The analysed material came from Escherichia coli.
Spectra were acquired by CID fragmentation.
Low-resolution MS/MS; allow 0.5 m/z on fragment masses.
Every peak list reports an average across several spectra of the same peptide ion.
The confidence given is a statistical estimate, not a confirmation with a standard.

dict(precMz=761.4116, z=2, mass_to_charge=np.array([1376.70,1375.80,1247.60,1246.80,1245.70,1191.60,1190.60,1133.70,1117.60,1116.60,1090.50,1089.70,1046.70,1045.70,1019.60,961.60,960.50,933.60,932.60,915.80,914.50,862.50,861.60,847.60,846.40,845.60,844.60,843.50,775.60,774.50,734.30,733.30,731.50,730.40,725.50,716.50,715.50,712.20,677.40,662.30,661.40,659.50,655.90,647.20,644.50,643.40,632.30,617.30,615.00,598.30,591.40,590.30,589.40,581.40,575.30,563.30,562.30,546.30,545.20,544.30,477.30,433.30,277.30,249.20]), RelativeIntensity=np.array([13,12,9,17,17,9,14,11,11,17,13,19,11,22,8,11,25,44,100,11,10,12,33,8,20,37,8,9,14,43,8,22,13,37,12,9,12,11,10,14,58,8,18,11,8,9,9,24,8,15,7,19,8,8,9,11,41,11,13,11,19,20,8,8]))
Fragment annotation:
433.30 y(4)
562.30 y(5)
661.40 y(6)
774.50 y(7)
845.60 y(8)
932.60 y(9)
1045.70 y(10)
1116.60 y(11)
1245.70 y(12)
277.30 b(2)
477.30 b(4)
590.30 b(5)
677.40 b(6)
861.60 b(8)
960.50 b(9)
1089.70 b(10)
1190.60 b(11)
1375.80 b(13)
544.30 y(5)-H2O
643.40 y(6)-H2O
914.50 y(9)-H2O
659.50 b(6)-H2O
730.40 b(7)-H2O
843.50 b(8)-H2O
249.20 a(2)
563.30 y(5)+i
591.40 b(5)+i
662.30 y(6)+i
731.50 b(7)-H2O+i
775.60 y(7)+i
846.40 y(8)+i
862.50 b(8)+i
933.60 y(9)+i
961.60 b(9)+i
1046.70 y(10)+i
1090.50 b(10)+i
1117.60 y(11)+i
1191.60 b(11)+i
1246.80 y(12)+i
1376.70 b(13)+i
Candidate: YIEALSAIVETGQK
Probability correct: 99%
Explained intensity: 75%; From protein: Isoaspartyl peptidase (iaaA, P37595); Residues: 28-41; Protein's organism: Escherichia coli; Order not fixed by the main ion series: Y1-I2, G12-Q13